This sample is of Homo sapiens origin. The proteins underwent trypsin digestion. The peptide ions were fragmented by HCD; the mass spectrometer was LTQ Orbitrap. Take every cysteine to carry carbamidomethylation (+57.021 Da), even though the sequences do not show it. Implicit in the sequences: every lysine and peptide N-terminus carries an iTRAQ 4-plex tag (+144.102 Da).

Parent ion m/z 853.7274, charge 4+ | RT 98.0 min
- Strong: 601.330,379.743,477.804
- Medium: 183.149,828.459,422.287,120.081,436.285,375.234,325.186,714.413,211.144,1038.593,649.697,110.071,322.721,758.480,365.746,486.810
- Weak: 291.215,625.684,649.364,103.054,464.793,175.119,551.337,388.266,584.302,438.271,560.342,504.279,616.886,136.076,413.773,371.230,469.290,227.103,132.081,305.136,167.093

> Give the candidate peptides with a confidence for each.
KLNNLTFLYLDHNALESVPLNLPESLR
Conf.: confident, 99%

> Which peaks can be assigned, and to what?
110.071 immonium H
120.081 immonium F
136.076 immonium Y
175.119 y1
183.149 int. PL-CO
211.144 int. PL
227.103 int. PE
322.721 b3²⁺
325.186 int. PLN
371.230 b4-NH3²⁺
375.234 y3
379.743 b4²⁺
436.285 b5²⁺
438.271 int. PLNL
477.804 b6-H2O²⁺
486.810 b6²⁺
504.279 y4
551.337 b7-H2O²⁺
560.342 b7²⁺
584.302 y5-NH3
601.330 y5
616.886 b8²⁺
625.684 b13³⁺
649.364 b14³⁺
649.697 b14³⁺ M+1
714.413 y6
758.480 b4
828.459 y7
1038.593 y9

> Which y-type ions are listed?
y1, y3, y4, y5, y6, y7 and y9.